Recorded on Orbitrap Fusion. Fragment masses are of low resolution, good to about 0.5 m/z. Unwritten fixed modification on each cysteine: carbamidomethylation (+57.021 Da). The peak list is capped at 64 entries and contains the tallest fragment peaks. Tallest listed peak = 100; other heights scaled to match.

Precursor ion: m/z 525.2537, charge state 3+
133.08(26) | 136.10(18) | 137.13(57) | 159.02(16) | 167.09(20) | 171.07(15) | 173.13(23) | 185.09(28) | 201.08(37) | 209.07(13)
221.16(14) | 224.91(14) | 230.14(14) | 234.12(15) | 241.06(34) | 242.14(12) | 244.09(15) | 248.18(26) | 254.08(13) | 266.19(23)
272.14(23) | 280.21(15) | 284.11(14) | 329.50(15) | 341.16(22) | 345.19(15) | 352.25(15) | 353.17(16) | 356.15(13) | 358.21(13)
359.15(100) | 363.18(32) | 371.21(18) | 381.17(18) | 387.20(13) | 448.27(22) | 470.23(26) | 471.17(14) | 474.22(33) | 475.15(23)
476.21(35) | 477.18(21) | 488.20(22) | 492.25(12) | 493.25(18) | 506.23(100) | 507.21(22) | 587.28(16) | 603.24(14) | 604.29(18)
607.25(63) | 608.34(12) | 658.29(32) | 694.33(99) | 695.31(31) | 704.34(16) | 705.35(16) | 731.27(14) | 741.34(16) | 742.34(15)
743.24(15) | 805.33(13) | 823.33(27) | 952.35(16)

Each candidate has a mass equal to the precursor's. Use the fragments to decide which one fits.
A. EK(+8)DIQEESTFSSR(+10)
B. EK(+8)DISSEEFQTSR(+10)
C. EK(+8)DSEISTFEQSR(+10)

The answer is EK(+8)DIQEESTFSSR(+10), option A.

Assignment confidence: confident
Assignments: 167.09 is y1-H2O, 185.09 is y1, 254.08 is y2-H2O or y4^2, 266.19 is b2, 272.14 is y2, 341.16 is y3-H2O, 353.17 is a3, 359.15 is y3, 363.18 is b3-H2O, 381.17 is b3, 488.20 is y4-H2O, 506.23 is y4, 507.21 is y4+i, 604.29 is b5-H2O, 607.25 is y5, 694.33 is y6, 823.33 is y7, 952.35 is y8